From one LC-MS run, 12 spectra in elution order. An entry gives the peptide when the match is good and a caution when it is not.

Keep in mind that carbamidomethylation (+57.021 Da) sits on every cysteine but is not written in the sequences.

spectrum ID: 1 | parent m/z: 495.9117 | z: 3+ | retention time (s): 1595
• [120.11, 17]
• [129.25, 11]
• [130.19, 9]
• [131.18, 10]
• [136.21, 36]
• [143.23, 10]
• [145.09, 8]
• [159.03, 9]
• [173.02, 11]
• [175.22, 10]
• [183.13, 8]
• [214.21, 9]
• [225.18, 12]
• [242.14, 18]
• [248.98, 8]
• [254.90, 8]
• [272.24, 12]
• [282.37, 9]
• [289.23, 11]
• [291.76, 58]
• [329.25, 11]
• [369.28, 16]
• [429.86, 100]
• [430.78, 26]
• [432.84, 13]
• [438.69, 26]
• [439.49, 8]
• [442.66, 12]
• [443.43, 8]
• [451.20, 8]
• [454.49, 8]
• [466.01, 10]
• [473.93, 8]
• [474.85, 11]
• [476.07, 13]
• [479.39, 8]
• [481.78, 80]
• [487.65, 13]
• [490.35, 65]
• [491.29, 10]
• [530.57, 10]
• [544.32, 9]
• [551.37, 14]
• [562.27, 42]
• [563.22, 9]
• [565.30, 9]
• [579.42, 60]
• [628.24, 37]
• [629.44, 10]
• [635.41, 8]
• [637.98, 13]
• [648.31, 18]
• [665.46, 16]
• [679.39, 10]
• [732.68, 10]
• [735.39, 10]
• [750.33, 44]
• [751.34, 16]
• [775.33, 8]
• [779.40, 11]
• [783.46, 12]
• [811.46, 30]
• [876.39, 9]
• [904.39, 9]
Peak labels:
mz,ion
175.22,y1 +R
272.24,y2 +P
369.28,y3 +P
291.76,y5²⁺ +GR
429.86,y7²⁺ +FE
487.65,y8²⁺ +D
579.42,y10²⁺ +PS
173.02,b1 +[Carbamyl]-E
329.25,b2 +R
628.24,b5 +PSD
775.33,b6 +F
904.39,b7 +E
145.09,a1
490.35,p-H2O³⁺
120.11,imm. F
Peptide call: [Carbamyl]-ERPSDFEGRPPR
Probability: 0.65
Precursor neutral mass: 1484.713 Da

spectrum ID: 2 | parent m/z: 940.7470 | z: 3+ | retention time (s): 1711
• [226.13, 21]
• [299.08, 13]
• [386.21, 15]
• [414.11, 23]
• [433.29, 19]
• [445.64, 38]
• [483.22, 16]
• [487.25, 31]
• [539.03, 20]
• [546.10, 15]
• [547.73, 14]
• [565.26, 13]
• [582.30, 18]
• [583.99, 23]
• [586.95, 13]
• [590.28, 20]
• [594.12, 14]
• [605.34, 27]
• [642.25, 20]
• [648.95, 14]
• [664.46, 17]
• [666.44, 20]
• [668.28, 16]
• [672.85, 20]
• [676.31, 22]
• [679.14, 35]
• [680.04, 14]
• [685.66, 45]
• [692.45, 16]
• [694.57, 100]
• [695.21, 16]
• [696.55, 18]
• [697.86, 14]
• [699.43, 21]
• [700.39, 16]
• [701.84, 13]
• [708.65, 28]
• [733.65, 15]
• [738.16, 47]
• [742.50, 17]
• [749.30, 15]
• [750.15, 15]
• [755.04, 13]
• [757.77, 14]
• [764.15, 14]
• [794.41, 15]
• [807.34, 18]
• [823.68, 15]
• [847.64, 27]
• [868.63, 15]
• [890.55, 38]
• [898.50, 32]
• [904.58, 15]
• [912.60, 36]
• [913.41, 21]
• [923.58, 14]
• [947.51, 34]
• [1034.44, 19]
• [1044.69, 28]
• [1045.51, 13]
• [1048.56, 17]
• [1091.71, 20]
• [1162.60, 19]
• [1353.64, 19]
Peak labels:
mz,ion
433.29,y3 +K[Carbamyl]SR
605.34,y5 +GD
692.45,y6 +S
890.55,y8 +PT
947.51,y9 +G
1034.44,y10 +S
1091.71,y11 +G
1162.60,y12 +A
694.57,y15²⁺ +PGA
738.16,y16²⁺ +S
794.41,b19²⁺
Peptide call: SGTADSTGPNDAGSGASPGAAGSGPTSGDK[Carbamyl]SR
Probability: 0.40
Precursor neutral mass: 2819.219 Da

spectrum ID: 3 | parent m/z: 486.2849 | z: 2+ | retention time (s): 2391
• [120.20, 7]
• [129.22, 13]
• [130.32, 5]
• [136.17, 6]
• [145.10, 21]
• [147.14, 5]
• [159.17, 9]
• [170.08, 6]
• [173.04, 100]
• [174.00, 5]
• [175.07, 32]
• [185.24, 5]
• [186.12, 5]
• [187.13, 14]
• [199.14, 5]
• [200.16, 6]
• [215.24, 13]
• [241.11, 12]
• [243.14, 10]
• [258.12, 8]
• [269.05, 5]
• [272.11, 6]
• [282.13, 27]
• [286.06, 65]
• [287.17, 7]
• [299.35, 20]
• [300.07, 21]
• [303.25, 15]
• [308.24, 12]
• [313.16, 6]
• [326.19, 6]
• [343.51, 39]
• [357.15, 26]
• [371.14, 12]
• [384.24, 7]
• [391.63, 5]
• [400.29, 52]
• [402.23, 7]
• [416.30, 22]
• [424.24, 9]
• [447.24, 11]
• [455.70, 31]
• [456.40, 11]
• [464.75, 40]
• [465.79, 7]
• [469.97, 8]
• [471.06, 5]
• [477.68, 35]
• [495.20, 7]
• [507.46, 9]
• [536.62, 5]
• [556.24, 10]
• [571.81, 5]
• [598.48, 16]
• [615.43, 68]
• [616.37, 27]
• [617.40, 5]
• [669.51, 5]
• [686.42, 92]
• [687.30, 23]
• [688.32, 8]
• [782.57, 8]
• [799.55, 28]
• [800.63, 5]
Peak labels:
mz,ion
175.07,y1 +R
303.25,y2 +K
416.30,y3 +I
615.43,y5 +QA
308.24,y5²⁺
686.42,y6 +A
343.51,y6²⁺
799.55,y7 +L
400.29,y7²⁺
173.04,b1 +[Carbamyl]-E
286.06,b2 +L
357.15,b3 +A
556.24,b5 +QA
782.57,y7-NH3
145.10,a1
258.12,a2
477.68,p-H2O²⁺
616.37,y5 iso1
687.30,y6 iso1
800.63,y7 iso1
Peptide call: [Carbamyl]-ELAQAIKR
Probability: 0.90
Calculated mass: 970.5560 Da
Protein: Small ribosomal subunit protein bS18 (rpsR, A9W8G3)
Precursor neutral mass: 970.555 Da

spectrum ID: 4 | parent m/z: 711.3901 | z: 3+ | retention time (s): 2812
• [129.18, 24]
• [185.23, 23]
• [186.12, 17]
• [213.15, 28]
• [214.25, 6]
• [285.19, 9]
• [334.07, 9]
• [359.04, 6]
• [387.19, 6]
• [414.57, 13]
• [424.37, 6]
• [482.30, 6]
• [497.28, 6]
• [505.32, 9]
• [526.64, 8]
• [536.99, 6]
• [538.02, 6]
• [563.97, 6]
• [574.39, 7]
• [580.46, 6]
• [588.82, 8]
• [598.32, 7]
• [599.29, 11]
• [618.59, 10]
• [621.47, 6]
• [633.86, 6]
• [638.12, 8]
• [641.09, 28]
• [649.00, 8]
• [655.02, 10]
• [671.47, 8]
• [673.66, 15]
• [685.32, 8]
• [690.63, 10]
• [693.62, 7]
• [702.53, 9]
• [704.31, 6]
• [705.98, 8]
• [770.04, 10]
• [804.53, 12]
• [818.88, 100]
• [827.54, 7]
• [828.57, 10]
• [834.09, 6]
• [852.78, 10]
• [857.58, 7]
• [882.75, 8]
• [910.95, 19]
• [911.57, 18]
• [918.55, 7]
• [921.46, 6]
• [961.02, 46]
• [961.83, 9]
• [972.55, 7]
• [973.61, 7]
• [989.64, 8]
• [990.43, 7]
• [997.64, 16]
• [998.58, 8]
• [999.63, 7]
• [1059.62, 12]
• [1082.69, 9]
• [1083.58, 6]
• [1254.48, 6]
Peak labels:
mz,ion
857.58,y8
972.55,y9 +N[Deamidated]
1059.62,y10 +S
599.29,y11²⁺ +H
685.32,y13²⁺ +DG
770.04,y15²⁺ +GL
818.88,y16²⁺ +P
882.75,y17²⁺ +K
588.82,y17³⁺
910.95,y18²⁺ +G
641.09,y19³⁺ +V
213.15,b2 +LV
497.28,b5 +VGK
702.53,b15²⁺
918.55,b10-H2O
185.23,a2 or b4²⁺
Peptide call: LVVGKPGLDGHSN[Deamidated]GAEQIALR
Probability: 0.98
Calculated mass: 2131.1386 Da
Protein: Protein meaA (KEC54_01200, A0AAX3WFR7)
Precursor neutral mass: 2131.148 Da

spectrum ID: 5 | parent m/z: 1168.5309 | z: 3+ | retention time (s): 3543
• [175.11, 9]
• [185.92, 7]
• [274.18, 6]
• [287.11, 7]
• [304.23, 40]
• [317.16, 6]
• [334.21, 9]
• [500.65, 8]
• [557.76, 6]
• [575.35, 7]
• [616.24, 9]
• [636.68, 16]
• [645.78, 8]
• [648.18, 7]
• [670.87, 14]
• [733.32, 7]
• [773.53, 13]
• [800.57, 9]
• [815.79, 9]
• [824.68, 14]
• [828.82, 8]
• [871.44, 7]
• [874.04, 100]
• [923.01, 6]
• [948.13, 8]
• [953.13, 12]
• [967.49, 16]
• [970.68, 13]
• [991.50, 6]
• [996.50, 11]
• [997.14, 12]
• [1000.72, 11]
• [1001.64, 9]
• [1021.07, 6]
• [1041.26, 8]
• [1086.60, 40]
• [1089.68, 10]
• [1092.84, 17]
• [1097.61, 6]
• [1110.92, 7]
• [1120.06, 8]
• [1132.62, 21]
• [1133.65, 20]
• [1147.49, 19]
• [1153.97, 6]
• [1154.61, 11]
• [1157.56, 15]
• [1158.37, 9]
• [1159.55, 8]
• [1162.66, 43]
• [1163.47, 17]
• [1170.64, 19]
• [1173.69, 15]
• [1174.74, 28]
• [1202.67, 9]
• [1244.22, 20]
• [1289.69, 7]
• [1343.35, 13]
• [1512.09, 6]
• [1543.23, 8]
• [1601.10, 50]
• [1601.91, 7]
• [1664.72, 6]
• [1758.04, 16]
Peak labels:
mz,ion
175.11,y1 +R
304.23,y2 +E
575.35,y4 +RD
1343.35,y11
874.04,y16²⁺
1173.69,y22²⁺
1086.60,y30³⁺
1157.56,b10
1244.22,b11 +S
1153.97,b22²⁺
1664.72,b31²⁺
287.11,y2-NH3
1158.37,b10 iso1
Peptide call: MDREPQITADSALVNDASSTGFSQGYEGRDER via the M+1 peak
Probability: 0.85
Calculated mass: 3501.5703 Da
Protein: Amidinotransferase (gatm, A0A1S1P0T0)
Precursor neutral mass: 3502.571 Da (M+1 peak)

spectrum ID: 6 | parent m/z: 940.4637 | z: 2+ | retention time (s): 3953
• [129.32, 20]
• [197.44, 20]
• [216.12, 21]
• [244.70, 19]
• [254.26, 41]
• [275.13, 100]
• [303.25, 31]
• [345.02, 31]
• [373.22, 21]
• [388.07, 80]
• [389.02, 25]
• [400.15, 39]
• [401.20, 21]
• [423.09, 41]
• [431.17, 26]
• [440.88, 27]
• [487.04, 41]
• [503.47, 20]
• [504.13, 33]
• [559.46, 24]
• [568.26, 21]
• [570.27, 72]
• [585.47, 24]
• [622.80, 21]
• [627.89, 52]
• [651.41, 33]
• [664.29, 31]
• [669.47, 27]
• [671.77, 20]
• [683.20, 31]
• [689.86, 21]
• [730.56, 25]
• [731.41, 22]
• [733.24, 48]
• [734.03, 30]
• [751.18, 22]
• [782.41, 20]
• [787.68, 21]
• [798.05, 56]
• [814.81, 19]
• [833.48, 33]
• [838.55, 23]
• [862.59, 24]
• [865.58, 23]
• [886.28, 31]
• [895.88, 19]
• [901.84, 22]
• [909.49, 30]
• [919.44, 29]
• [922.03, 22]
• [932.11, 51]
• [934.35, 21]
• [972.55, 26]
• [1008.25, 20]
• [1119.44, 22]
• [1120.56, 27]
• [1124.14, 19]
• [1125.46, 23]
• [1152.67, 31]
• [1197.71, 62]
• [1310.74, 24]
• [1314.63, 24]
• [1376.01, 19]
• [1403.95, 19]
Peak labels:
mz,ion
664.29,y6
1197.71,y11
1310.74,y12 +I
798.05,y14²⁺ +HF
423.09,b3 +[Carbamyl]-EIH
570.27,b4 +F
683.20,b5 +I
431.17,y4-NH3
Peptide call: [Carbamyl]-EIHFIGNQAYSESTLK
Probability: 0.35
Precursor neutral mass: 1878.913 Da

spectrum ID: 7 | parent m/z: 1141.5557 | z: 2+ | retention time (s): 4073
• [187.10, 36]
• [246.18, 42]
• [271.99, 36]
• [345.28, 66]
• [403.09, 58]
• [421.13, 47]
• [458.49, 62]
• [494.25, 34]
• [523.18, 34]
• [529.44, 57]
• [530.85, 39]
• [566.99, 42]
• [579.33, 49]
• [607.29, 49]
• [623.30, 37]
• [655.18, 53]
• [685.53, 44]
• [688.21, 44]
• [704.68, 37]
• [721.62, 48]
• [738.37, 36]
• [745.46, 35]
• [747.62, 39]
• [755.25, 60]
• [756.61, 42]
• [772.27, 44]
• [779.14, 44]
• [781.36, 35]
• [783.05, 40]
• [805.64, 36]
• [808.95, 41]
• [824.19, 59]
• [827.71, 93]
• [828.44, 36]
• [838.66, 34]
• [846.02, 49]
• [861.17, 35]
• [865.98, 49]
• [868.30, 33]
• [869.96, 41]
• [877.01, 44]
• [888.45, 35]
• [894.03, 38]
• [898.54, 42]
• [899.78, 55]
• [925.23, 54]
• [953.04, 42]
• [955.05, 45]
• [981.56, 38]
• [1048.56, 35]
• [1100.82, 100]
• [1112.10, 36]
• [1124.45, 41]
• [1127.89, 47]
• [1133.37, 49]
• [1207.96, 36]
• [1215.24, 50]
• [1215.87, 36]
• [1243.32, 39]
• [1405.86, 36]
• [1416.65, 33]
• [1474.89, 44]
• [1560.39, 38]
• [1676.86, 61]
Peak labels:
mz,ion
246.18,y2 +VK
345.28,y3 +V
458.49,y4 +L
529.44,y5 +A
685.53,y7 +GV
756.61,y8 +A
827.71,y9 +A
898.54,y10 +A
1100.82,y12 +TT
838.66,y18²⁺
1048.56,y21²⁺ +CM[Oxidation]L
187.10,b2 +VS
494.25,b4 +CM[Oxidation]
607.29,b5 +L
981.56,b9
Peptide call: VSCM[Oxidation]LDSN[Deamidated]GSNTTAAAGVALVVK
Probability: 0.55
Also possible: VSCM[Oxidation]LDSNGSN[Deamidated]TTAAAGVALVVK (confidence 0.35)
The doubt is over which residue is modified.
Precursor neutral mass: 2281.097 Da

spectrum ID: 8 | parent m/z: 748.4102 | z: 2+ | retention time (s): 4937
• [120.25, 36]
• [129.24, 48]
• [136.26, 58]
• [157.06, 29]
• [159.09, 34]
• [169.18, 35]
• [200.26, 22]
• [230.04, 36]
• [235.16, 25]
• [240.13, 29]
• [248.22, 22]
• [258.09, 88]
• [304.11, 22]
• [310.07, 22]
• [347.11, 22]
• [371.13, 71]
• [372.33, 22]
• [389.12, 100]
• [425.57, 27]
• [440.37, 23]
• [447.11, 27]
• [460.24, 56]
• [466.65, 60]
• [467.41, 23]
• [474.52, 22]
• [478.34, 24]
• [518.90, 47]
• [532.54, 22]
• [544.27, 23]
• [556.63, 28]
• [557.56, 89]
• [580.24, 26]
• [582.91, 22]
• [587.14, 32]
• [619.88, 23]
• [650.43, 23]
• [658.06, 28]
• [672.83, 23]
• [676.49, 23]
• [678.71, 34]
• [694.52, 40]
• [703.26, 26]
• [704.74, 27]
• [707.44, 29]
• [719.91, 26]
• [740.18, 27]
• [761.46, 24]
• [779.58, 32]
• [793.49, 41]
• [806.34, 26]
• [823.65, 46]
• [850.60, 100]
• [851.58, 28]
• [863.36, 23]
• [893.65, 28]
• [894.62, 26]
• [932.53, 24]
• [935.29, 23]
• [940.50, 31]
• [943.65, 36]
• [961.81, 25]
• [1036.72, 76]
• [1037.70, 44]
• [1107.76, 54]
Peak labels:
mz,ion
248.22,y2 +TK
347.11,y3 +V
557.56,y5 +PI
694.52,y6 +H
793.49,y7 +V
850.60,y8 +G
1036.72,y9 +W
1107.76,y10 +A
619.88,y11²⁺ +M
157.06,b1 +[Carbamyl]-L
258.09,b2 +T
389.12,b3 +M
703.26,b6 +AWG
676.49,y6-H2O
240.13,b2-H2O
371.13,b3-H2O
230.04,a2
129.24,a1 or y1-H2O
460.24,b4 or y4
518.90,y9²⁺ or b9²⁺
159.09,imm. W
372.33,b3-H2O iso1
851.58,y8 iso1
1037.70,y9 iso1
Peptide call: [Carbamyl]-LTMAWGVHPIVTK
Probability: 0.85
Calculated mass: 1494.8017 Da
Protein: Pyruvate kinase (pyk, A0A1S1P7P5)
Precursor neutral mass: 1494.806 Da

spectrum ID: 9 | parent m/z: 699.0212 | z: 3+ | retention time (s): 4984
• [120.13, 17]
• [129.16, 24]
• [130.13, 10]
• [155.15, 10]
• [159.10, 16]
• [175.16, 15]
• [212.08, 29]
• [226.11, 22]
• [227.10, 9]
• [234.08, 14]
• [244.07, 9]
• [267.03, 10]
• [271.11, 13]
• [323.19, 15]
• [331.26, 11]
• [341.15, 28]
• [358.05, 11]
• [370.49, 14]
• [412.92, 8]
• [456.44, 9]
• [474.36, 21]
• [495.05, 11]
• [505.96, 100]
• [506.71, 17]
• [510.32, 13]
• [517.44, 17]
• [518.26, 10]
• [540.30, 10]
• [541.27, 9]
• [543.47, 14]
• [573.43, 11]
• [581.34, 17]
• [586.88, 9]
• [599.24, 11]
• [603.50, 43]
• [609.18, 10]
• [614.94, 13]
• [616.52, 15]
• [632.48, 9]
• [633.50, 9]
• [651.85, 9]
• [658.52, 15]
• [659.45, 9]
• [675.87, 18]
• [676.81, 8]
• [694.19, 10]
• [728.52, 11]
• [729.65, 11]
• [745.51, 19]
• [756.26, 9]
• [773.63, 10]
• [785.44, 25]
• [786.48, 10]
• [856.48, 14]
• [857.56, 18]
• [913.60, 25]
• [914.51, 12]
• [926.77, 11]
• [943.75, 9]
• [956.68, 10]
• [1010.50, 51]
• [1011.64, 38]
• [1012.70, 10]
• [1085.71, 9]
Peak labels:
mz,ion
234.08,y2 +SK
510.32,y4 +FE
581.34,y5 +A
728.52,y6 +F
785.44,y7 +G
856.48,y8 +A
913.60,y9 +G
1010.50,y10 +P
505.96,y10²⁺
271.11,b2 +[Carbamyl]-VK
517.44,b4 +FV
616.52,b5 +V
745.51,b6 +E
956.68,b8 +PN
1085.71,b9 +E
543.47,b9²⁺
129.16,y1-H2O
120.13,imm. F
786.48,y7 iso1
914.51,y9 iso1
1011.64,y10 iso1
Peptide call: [Carbamyl]-VKFVVEPNEPGAGFAFESK
Probability: 0.75
Precursor neutral mass: 2094.042 Da

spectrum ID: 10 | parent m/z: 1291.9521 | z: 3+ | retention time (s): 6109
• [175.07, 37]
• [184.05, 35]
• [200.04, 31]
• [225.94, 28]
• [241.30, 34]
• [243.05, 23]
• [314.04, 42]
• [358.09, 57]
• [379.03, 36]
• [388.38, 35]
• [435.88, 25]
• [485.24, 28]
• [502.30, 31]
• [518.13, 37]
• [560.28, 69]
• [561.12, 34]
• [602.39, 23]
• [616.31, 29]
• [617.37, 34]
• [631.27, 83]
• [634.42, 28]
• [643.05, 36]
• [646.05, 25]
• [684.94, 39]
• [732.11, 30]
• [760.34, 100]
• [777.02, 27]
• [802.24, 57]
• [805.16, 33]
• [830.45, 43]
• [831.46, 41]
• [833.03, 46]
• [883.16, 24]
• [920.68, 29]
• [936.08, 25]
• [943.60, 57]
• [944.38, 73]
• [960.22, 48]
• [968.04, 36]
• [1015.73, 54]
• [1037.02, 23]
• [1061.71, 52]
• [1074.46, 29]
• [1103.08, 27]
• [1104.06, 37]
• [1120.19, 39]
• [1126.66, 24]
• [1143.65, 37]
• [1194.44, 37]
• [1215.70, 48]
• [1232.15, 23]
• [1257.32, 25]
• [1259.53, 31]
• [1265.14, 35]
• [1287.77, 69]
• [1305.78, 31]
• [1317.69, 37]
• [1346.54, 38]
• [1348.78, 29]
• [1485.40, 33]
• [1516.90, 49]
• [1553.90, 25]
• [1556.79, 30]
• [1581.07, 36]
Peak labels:
mz,ion
175.07,y1 +R
388.38,y3 +NV
560.28,y5 +GN[Deamidated]
631.27,y6 +A
760.34,y7 +E
1259.53,y12
1346.54,y13 +S
243.05,b2 +NQ
358.09,b3 +D
684.94,b12²⁺
777.02,b14²⁺ +AI
485.24,y4-H2O
944.38,y9 or y18²⁺
561.12,y5 iso1
Peptide call: NQDIAPLRAEMEAIYSPSELEGLSDEALAEAGN[Deamidated]NVR
Probability: 0.75
Also possible: NQDIAPLRAEMEAIYSPSELEGLSDEALAEAGNN[Deamidated]VR (confidence 0.05)
The doubt is over which residue is modified.
Precursor neutral mass: 3872.834 Da

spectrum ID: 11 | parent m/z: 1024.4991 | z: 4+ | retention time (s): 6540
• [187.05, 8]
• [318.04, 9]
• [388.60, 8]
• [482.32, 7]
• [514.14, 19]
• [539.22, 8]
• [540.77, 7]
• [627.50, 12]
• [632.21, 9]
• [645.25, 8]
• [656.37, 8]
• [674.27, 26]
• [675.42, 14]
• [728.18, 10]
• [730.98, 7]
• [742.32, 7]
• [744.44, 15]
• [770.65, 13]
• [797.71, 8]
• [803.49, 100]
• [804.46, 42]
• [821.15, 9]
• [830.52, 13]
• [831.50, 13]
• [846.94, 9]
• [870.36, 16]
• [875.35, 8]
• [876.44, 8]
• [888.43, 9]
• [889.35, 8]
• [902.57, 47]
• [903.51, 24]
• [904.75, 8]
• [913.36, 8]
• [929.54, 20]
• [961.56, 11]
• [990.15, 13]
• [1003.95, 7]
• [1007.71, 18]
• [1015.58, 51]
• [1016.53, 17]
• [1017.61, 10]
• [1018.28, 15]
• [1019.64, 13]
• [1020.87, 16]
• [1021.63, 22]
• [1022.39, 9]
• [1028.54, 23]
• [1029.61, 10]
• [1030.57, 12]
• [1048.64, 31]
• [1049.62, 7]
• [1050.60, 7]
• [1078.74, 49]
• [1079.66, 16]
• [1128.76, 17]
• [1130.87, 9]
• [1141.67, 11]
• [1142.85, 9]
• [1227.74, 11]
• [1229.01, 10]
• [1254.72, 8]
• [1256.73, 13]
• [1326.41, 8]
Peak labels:
mz,ion
803.49,y7
902.57,y8 +V
1015.58,y9 +I
1128.76,y10 +L
1227.74,y11 +V
1078.74,y20²⁺
1048.64,b10
656.37,b7-H2O
1256.73,b12-H2O
804.46,y7 iso1
903.51,y8 iso1
1016.53,y9 iso1
1049.62,b10 iso1
Peptide call: TTDVTGVCTLPEGTEMVM[Oxidation]PGDNVTMDVVLIVPVAMEEK via the M+1 peak
Probability: 0.50
Also possible: TTDVTGVCTLPEGTEM[Oxidation]VMPGDNVTMDVVLIVPVAMEEK via the M+1 peak (confidence 0.30); TTDVTGVCTLPEGTEMVMPGDNVTM[Oxidation]DVVLIVPVAMEEK via the M+1 peak (confidence 0.05)
The doubt is over which residue is modified.
Precursor neutral mass: 4093.967 Da (M+1 peak)

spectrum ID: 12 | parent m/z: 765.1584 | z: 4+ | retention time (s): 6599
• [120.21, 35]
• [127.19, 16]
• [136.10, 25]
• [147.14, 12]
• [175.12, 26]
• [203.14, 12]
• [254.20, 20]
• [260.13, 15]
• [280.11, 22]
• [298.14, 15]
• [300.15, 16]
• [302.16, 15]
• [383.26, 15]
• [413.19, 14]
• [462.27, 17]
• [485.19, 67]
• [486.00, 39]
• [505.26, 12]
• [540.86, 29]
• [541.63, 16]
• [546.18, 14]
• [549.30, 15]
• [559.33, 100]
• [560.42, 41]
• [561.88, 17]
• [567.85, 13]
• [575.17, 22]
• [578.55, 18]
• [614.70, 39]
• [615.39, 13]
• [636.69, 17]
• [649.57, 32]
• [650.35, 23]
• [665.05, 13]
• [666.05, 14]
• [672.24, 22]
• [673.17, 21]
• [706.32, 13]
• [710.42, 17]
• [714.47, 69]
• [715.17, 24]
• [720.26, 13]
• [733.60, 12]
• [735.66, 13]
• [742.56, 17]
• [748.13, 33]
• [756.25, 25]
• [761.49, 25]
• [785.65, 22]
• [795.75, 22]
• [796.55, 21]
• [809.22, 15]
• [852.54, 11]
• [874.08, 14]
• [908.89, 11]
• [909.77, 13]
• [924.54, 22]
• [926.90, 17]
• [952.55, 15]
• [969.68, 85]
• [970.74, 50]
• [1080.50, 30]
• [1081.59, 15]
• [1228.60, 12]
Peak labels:
mz,ion
147.14,y1 +K
260.13,y2 +I
462.27,y4 +SD
559.33,y5 +P
672.24,y6 +I
785.65,y7 +L
969.68,y9 +PS
485.19,y9²⁺
203.14,b2 +AM
1080.50,b10
540.86,b10²⁺
614.70,b11²⁺ +F
714.47,b13²⁺ +AE
795.75,b14²⁺ +Y
852.54,b15²⁺ +L
908.89,b16²⁺ +L
175.12,a2
952.55,b9 or y9-NH3
120.21,imm. F
136.10,imm. Y
560.42,y5 iso1
970.74,y9 iso1
1081.59,b10 iso1
Peptide call: AMAIIHDEAQFAEYLLGTLPSLIPSDIK via the M+1 peak
Probability: 0.99
Calculated mass: 3055.5940 Da
Precursor neutral mass: 3056.604 Da (M+1 peak)

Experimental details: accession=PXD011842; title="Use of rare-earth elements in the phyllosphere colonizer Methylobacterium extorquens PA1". Species: Methylorubrum extorquens PA1. Cells lysed in 8 M urea by sonication, reduced with TCEP, alkylated with iodoacetamide, trypsin-digested, C18-desalted; nanoLC on a 50 cm EASY-Spray C18 column, Orbitrap Fusion DDA top-speed with HCD and ion-trap MS2. Recorded for this sample: strain: PA1; material: bacterial cells. The enzyme used for digestion was trypsin. The spectra come from Orbitrap Fusion, and fragmentation was by HCD. The fragment scans are low resolution (about ±0.5 m/z).